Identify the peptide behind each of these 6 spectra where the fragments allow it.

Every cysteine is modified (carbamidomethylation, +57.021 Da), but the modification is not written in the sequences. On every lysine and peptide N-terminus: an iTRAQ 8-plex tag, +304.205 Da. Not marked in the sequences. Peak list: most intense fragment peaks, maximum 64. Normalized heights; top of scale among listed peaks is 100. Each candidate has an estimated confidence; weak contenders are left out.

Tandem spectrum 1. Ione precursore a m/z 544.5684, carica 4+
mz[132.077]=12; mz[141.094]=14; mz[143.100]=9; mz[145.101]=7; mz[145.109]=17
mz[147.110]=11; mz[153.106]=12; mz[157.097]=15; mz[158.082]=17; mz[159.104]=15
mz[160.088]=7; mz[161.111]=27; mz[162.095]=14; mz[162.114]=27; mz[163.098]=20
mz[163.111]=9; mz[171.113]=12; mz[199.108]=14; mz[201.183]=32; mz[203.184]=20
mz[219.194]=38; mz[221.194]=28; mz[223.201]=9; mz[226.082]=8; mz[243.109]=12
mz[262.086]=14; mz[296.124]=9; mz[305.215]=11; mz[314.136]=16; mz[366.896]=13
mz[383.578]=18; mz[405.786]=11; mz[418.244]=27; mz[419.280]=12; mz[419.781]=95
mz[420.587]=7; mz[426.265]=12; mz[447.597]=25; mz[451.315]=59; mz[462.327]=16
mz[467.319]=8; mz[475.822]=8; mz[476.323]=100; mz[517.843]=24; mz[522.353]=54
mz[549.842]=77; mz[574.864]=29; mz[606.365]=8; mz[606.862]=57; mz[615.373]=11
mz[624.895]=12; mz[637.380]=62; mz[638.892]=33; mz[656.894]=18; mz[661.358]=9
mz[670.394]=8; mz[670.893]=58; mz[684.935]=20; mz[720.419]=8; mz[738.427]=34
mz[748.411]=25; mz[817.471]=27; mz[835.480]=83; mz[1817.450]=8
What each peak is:
int PT-CO 171.113
int PT 199.108
int NQ 243.109
int M(+15.99)N 262.086
int PTD-H2O 296.124
whole tag 305.215
int PTD 314.136
y5++ 418.244
b2++ 419.781
y1 451.315
b3-H2O++ 467.319
b3++ 476.323
y2 522.353
b4++ 549.842
b5++ 606.862
y3 637.380
b6++ 670.893
y4-H2O 720.419
y4 738.427
y5-H2O 817.471
y5 835.480
Peptide: TKLM(+15.99)NQPTDAK - 0.99
Mods: oxidation on M4 | Theoretical neutral mass: 2174.2497 Da | Mass error: -2.4 ppm | Intensity explained: 55% | Cleavages seen: 9 of 10 | Stretches of unproven order: T1-K2

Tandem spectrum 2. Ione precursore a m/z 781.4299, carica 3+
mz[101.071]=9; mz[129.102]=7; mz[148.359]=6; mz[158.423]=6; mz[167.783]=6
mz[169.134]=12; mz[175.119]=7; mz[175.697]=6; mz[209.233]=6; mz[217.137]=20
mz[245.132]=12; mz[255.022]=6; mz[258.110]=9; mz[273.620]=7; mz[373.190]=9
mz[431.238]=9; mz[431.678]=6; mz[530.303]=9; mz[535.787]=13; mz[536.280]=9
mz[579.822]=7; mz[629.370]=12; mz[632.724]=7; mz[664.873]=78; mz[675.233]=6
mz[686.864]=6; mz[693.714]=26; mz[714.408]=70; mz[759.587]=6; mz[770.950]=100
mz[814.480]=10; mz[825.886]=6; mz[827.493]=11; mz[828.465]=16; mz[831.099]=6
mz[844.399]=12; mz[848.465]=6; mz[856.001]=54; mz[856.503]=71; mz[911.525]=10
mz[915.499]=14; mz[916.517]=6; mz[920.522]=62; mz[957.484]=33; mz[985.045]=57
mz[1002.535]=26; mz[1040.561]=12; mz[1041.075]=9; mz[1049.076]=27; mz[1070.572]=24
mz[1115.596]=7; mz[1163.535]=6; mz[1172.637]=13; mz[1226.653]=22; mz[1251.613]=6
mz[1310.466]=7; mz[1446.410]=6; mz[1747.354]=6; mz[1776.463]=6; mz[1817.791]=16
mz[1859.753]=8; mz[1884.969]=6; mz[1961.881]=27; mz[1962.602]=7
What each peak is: -
Peptide: no peptide assigned

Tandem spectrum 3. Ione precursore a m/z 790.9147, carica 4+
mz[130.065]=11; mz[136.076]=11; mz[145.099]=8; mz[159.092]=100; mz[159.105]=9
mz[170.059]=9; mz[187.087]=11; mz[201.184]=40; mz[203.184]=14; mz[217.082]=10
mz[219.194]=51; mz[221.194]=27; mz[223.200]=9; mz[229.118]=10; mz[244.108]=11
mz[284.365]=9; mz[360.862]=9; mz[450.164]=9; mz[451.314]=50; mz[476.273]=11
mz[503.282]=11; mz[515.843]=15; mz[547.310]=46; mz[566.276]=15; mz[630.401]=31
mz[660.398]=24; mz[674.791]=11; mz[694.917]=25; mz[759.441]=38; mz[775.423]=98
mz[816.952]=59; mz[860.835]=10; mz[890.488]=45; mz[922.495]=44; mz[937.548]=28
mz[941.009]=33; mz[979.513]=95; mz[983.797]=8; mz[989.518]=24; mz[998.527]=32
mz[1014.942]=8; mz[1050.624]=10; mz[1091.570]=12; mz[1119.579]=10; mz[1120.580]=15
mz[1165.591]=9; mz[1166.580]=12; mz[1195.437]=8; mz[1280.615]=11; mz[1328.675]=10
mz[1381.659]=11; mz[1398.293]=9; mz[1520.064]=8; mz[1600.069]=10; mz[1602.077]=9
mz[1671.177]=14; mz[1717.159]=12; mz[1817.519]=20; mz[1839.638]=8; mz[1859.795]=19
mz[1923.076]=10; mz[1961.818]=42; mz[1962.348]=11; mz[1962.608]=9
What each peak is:
imm. W 159.092
int DT 217.082
int ID 229.118
int GW 244.108
y1 451.314
b2 476.273
y3++ 515.843
b3 547.310
y5++ 630.401
b4 660.398
y6++ 694.917
y7++ 759.441
b5 775.423
y8++ 816.952
y9++ 890.488
b6 922.495
y10++ 941.009
b7 979.513
y11-H2O++ 989.518
y11++ 998.527
y12++ 1091.570
b8 1165.591
b8 isotope 1166.580
b9 1280.615
b10 1381.659
Peptide: NGAIDFGWDTFDEETQFKK - 0.99
Mods: only the fixed ones | Theoretical neutral mass: 3159.6281 Da | Mass error: +0.5 ppm | Intensity explained: 61% | Cleavages seen: 15 of 18 | Stretches of unproven order: N1-G2, T15-Q16, F17-K18

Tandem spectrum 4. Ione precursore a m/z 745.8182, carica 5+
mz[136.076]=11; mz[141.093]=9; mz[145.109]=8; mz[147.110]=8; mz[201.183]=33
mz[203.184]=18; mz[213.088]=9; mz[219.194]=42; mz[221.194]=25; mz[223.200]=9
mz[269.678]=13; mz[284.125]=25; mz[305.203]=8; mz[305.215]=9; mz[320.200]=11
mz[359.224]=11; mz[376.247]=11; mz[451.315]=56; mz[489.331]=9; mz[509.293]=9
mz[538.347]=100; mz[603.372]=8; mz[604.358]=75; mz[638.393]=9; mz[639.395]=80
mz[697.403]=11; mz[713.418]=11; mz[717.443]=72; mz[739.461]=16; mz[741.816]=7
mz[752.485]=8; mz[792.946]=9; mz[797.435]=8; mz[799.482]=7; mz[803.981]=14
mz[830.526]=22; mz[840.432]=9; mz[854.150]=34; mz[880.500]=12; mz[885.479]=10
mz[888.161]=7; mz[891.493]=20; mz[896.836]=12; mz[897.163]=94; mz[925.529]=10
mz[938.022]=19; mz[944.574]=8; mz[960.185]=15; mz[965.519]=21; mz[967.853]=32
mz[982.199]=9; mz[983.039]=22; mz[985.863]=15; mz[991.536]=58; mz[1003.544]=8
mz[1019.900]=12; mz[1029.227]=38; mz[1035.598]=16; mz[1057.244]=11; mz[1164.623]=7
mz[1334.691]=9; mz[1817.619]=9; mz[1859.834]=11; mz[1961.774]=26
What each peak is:
imm. Y 136.076
int PD 213.088
y2++ 269.678
int PDA 284.125
whole tag 305.215
y3++ 320.200
b1 376.247
y1 451.315
b2 489.331
y7-H2O++ 509.293
y2 538.347
b3 604.358
y3 639.395
b4 717.443
b8++ 739.461
y4 752.485
b9++ 803.981
b5 830.526
int EDYK 840.432
b14+++ 854.150
y10++ 880.500
b15+++ 897.163
b11++ 925.529
y11++ 938.022
b6 944.574
y17+++ 965.519
b17+++ 967.853
b12++ 983.039
b18+++ 991.536
b19+++ 1029.227
y7 1035.598
y8 1164.623
Peptide: ALDLLNTKENEDYKEPDALTSK as its M+1 isotope - 0.98
Mods: only the fixed ones | Theoretical neutral mass: 3723.0653 Da | Intensity explained: 69% | Cleavages seen: 17 of 21 | Stretches of unproven order: T7-K8, N10-E11, Y13-K14, P16-D17

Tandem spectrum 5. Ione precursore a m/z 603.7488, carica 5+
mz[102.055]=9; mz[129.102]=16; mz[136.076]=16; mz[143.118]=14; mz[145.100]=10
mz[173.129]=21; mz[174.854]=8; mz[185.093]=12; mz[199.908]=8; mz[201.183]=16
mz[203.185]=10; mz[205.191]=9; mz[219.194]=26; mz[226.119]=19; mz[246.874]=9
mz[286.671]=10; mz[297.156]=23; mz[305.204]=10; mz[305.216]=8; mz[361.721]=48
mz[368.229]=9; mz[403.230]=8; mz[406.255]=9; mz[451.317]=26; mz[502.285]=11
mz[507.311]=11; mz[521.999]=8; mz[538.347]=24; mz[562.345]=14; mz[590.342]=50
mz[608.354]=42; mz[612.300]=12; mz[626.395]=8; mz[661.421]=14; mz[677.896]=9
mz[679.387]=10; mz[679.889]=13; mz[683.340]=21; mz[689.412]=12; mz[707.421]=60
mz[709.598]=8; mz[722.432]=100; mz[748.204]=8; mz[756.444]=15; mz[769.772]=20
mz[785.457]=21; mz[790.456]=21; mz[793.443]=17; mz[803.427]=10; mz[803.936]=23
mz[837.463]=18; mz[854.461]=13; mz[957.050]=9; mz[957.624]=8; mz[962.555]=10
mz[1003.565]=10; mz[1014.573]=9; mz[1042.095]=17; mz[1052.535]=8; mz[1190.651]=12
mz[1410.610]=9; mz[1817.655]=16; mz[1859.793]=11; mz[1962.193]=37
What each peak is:
imm. E 102.055
int PS 185.093
int PQ 226.119
int PQA 297.156
whole tag 305.216
y4++ 361.721
b1 406.255
y1 451.317
y18^5 502.285
b2 507.311
y2 538.347
int EK 562.345
b3-H2O 590.342
b3 608.354
int PQAVTD 612.300
int KLD 661.421
b4-H2O 689.412
b4 707.421
y4 722.432
y8++ 756.444
y16+++ 769.772
int EKLD 790.456
y5 837.463
b7 1003.565
Peptide: TTTVPQAVTDALEKLDPSSK as its M+1 isotope - 0.99
Mods: only the fixed ones | Theoretical neutral mass: 3012.7111 Da | Intensity explained: 53% | Cleavages seen: 10 of 19 | Stretches of unproven order: P5-A7, V8-L12, E13-L15, P17-S18

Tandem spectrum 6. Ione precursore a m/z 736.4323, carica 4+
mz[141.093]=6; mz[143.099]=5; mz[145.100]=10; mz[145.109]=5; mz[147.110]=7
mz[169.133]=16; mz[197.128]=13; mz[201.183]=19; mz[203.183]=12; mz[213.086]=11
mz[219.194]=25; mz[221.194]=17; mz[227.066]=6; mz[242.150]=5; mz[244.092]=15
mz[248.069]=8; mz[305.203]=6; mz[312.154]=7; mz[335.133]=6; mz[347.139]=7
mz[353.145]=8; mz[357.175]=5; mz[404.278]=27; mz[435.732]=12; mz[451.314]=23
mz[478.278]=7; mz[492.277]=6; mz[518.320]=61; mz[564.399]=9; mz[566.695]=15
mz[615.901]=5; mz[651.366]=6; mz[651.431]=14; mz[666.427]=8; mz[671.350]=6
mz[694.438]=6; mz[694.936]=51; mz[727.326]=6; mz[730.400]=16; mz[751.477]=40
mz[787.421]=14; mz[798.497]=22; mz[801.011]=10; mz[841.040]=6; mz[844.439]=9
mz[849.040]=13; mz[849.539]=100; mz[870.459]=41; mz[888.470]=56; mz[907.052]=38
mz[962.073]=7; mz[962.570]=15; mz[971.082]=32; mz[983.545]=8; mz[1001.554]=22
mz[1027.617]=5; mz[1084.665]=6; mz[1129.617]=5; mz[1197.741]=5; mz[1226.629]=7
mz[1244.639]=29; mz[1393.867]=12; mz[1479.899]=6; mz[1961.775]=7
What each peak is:
int PV-CO 169.133
int PV 197.128
int PD 213.086
int IQ 242.150
int QD 244.092
int DPV 312.154
int IQD 357.175
b1 404.278
y1 451.314
b2 518.320
y2 564.399
y10+++ 566.695
y5++ 615.901
y3 651.431
y6++ 666.427
y7++ 694.936
b4 730.400
y8++ 751.477
b5 787.421
y4 798.497
y9++ 801.011
y10++ 849.539
b6-H2O 870.459
b6 888.470
y11++ 907.052
y12-H2O++ 962.073
y12-NH3++ 962.570
y12++ 971.082
b7-H2O 983.545
b7 1001.554
y13++ 1027.617
b8 1129.617
b9-H2O 1226.629
b9 1244.639
Peptide: VNPDGTIQDPVLGTKFSLK as its M+1 isotope - 0.99
Mods: only the fixed ones | Theoretical neutral mass: 2940.7052 Da | Intensity explained: 74% | Cleavages seen: 17 of 18 | Stretches of unproven order: P3-D4

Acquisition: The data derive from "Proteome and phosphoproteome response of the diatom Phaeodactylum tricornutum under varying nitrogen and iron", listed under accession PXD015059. The sample was obtained from Phaeodactylum tricornutum. Trypsin digestion, iTRAQ 8-plex labelling, fractionation, IMAC phosphopeptide enrichment for phospho runs, LC-MS/MS on LTQ Orbitrap Velos or Velos Pro. Data were collected on LTQ Orbitrap Velos.